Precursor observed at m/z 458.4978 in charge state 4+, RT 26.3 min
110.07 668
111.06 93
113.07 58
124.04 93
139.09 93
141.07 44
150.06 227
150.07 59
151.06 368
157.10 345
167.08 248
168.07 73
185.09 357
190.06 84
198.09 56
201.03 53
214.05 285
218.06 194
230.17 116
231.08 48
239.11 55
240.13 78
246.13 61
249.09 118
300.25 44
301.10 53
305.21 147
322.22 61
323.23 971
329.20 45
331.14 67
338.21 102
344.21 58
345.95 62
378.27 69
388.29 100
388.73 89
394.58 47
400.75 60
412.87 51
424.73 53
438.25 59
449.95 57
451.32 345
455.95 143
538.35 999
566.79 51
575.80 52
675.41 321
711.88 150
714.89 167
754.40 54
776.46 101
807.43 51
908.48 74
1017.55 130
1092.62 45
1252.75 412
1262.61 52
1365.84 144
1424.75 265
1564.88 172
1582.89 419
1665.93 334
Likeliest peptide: [TMTpro]-TM[Oxidation]GC[Carbamidomethyl]LATTHSK[TMTpro]
Match probability: 90%
Error: -0.2 ppm
Precursor neutral mass: 1829.962 Da
Assigned peaks: 110.07 -> imm. H | 305.21 -> intact tag | 329.20 -> y3-18^2+ | 331.14 -> internal-GC[Carbamidomethyl]L | 338.21 -> y3^2+ | 378.27 -> a1 | 388.73 -> y4^2+ | 451.32 -> y1 | 538.35 -> y2 | 675.41 -> y3 | 776.46 -> y4

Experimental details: The sample was prepared from Rattus norvegicus. The sample: material: hippocampus; time: young adult (8 weeks old at start); tmt mix: ethanol gavage and water gavage rats; fraction: 11. Proteolytic enzyme: trypsin. Spectra were acquired on Q Exactive HF.